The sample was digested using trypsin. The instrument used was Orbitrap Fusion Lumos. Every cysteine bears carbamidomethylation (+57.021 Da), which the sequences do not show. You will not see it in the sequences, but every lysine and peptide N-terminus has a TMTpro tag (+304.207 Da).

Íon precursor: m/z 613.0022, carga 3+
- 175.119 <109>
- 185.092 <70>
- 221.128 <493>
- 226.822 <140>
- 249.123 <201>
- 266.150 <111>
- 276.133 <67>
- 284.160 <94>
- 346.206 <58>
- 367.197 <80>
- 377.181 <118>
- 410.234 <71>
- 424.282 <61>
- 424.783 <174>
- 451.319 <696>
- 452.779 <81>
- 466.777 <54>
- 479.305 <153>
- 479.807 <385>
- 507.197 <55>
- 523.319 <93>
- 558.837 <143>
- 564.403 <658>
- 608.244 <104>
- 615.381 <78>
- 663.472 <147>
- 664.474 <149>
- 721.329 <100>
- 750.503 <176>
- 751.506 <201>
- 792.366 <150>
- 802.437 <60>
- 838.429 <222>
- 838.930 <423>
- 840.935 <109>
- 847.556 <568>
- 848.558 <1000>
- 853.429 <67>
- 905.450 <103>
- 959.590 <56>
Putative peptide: RTEQILALTGCDR - strong
Theoretical neutral mass: 1835.9848 Da; Error: -0.0 ppm; Cleavages seen: 8 of 12; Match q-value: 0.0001; Precursor neutral mass: 1835.985 Da
Identified fragments:
y1: 175.119
b3^2: 346.206
b4^2: 410.234
b5^2: 466.777
y4: 507.197
b6^2: 523.319
b7^2: 558.837
y5: 608.244
b8^2: 615.381
y6: 721.329
y7: 792.366
b4-NH3: 802.437
y8: 905.450